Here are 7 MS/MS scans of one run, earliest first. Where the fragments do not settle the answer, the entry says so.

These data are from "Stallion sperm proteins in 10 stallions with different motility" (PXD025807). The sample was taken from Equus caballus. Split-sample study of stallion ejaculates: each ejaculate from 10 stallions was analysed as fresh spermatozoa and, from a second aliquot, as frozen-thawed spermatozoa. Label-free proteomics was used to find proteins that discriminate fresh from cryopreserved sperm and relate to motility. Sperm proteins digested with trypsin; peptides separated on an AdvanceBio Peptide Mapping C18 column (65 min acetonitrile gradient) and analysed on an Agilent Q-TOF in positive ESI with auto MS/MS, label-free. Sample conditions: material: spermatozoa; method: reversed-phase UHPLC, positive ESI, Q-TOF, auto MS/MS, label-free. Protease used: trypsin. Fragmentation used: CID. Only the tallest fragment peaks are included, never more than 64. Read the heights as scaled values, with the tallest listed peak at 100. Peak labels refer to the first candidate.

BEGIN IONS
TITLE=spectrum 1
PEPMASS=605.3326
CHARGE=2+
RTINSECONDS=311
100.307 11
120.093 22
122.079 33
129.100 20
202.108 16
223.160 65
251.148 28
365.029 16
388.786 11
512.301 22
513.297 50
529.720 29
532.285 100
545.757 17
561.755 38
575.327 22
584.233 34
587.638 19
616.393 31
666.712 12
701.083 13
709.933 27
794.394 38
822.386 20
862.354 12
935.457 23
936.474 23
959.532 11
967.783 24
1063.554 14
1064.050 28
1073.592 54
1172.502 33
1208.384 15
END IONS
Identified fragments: {"616.393": "y5", "959.532": "y8 +NND", "251.148": "b2 +HL", "822.386": "b7", "935.457": "b8 +L", "1063.554": "b9 +K", "532.285": "b9++"}
Best hit: HLNNDDILKK - 95%
PTMs: none
Chemical formula: C52H88N16O17
Calculated mass: 1208.6513 Da
Precursor error: -0.6 ppm
Source protein: Sperm equatorial segment protein 1 (SPESP1, A0A9L0RL64)
Precursor neutral mass: 1208.651 Da

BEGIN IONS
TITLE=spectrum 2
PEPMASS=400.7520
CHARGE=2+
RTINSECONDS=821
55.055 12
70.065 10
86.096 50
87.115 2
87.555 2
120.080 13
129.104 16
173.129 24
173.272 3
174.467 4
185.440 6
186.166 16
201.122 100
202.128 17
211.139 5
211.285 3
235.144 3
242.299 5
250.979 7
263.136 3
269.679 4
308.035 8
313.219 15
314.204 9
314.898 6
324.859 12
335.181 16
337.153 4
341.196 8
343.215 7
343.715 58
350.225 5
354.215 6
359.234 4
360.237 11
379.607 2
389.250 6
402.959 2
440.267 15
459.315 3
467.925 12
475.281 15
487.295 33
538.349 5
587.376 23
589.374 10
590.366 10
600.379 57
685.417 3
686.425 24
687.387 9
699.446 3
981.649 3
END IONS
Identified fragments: {"359.234": "y3 +AIR", "487.295": "y4 +Q", "600.379": "y5 +I", "699.446": "y6 +V", "350.225": "y6++", "201.122": "b2 +TV", "314.204": "b3 +I", "173.129": "a2", "86.096": "immonium L/I", "202.128": "b2 isotope"}
Best hit: TVIQAIR - 40%
Precursor neutral mass: 799.489 Da

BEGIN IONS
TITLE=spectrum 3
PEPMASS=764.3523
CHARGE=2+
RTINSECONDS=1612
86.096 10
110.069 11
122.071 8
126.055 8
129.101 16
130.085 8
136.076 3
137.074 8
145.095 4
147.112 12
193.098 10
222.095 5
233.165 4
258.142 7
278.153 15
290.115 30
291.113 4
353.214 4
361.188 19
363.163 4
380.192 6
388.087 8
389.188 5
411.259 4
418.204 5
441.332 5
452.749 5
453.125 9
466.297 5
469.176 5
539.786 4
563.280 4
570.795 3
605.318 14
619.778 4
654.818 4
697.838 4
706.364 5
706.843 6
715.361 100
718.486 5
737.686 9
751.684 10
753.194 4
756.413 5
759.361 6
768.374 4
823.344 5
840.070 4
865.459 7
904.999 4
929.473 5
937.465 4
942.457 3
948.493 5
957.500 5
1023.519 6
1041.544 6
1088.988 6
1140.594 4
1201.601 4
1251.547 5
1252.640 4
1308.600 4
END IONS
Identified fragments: {"147.112": "y1 +K", "278.153": "y2 +M", "258.142": "b2 +KE", "129.101": "y1-H2O", "130.085": "y1-NH3", "389.188": "y3-H2O", "136.076": "immonium Y"}
Best hit: KEEQYSQEVEMK - 90%
PTMs: none
Chemical formula: C64H102N16O25S
Calculated mass: 1526.6923 Da
Precursor error: -1.5 ppm
Source protein: Uncharacterized protein (LOC100055504, A0A3Q2I595)
Precursor neutral mass: 1526.690 Da

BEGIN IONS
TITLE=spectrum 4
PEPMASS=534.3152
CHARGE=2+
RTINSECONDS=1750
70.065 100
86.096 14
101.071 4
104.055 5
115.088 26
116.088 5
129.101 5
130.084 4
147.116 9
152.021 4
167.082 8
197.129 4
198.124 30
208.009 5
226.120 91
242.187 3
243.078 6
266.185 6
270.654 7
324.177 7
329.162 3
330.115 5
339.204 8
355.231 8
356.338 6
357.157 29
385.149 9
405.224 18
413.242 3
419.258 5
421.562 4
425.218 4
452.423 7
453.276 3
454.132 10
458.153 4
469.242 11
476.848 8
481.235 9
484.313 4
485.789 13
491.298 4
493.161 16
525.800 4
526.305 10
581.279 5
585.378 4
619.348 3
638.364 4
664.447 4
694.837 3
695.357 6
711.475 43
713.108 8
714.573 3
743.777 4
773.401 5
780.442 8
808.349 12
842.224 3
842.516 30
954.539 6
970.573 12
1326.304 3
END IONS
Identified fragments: no ion series assigned
Best hit: none found
Precursor neutral mass: 1066.616 Da

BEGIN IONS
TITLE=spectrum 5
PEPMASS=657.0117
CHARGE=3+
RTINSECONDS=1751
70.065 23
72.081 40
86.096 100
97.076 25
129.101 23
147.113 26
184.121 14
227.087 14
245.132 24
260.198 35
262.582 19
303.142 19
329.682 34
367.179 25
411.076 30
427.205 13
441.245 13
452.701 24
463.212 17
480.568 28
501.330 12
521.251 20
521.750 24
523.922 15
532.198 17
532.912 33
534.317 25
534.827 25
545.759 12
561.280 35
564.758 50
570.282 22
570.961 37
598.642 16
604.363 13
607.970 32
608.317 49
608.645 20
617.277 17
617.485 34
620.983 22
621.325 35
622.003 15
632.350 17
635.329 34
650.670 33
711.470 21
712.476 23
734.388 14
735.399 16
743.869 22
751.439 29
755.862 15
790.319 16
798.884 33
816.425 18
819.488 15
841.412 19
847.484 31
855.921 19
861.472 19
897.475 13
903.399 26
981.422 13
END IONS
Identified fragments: no ion series assigned
Best hit: none found
Precursor neutral mass: 1968.013 Da

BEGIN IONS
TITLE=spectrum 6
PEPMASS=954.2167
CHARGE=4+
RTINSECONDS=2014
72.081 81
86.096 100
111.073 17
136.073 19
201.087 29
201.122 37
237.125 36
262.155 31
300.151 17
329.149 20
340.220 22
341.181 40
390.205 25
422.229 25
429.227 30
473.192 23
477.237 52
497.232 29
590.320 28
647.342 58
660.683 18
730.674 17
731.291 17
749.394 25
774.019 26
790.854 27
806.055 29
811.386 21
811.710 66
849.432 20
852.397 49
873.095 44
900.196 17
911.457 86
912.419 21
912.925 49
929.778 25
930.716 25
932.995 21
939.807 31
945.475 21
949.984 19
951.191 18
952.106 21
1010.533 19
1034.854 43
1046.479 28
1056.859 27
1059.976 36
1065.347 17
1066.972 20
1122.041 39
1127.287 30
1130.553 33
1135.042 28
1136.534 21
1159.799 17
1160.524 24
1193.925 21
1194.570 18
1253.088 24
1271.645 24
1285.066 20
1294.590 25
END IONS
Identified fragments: {"262.155": "y2 +SR", "390.205": "y3 +Q", "477.237": "y4 +S", "590.320": "y5 +I", "647.342": "y6 +G", "911.457": "y8 +YT", "1010.533": "y9 +V", "201.122": "b2 +VT", "429.227": "b4 +VE", "1059.976": "b21++", "949.984": "prec-NH3++++", "300.151": "internal-VAE", "72.081": "immonium V", "86.096": "immonium L/I", "136.073": "immonium Y"}
Best hit: VTVEDEDDLVAEADHLAGPAAAELLASTVYTGISQSR - 90%
PTMs: none
Chemical formula: C163H261N43O62
Calculated mass: 3812.8592 Da
Precursor error: -5.6 ppm
Precursor neutral mass: 3812.838 Da

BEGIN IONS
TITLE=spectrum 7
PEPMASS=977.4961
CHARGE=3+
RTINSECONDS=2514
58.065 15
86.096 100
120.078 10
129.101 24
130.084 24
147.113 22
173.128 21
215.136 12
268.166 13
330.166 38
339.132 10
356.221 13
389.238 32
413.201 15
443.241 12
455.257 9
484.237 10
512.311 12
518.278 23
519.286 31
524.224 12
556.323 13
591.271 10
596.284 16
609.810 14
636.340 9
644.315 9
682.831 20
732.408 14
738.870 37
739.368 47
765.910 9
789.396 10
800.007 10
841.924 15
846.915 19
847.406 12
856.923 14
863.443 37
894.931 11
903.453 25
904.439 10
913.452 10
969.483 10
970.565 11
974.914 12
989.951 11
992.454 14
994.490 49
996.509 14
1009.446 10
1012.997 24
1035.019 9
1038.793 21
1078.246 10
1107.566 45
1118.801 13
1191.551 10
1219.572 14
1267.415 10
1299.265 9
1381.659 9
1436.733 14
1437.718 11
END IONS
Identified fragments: {"147.113": "y1 +K", "389.238": "y3 +LE", "518.278": "y4 +E", "732.408": "y6 +TL", "863.443": "y7 +M", "994.490": "y8 +M", "1107.566": "y9 +L", "1436.733": "y12 +ESI", "1009.446": "b9", "1381.659": "b13", "129.101": "y1-H2O", "130.084": "y1-NH3", "1191.551": "b11-H2O", "330.166": "internal-IES", "86.096": "immonium L/I"}
Best hit: YLDMGTTQVSLATIESILMMTLELEK - 90%
PTMs: none
Chemical formula: C128H216N28O43S3
Calculated mass: 2929.4738 Da
Precursor error: -2.5 ppm
Source protein: LRRC37A/B like protein 1 C-terminal domain-containing protein (LOC100063851, A0A9L0T5T2)
Precursor neutral mass: 2929.466 Da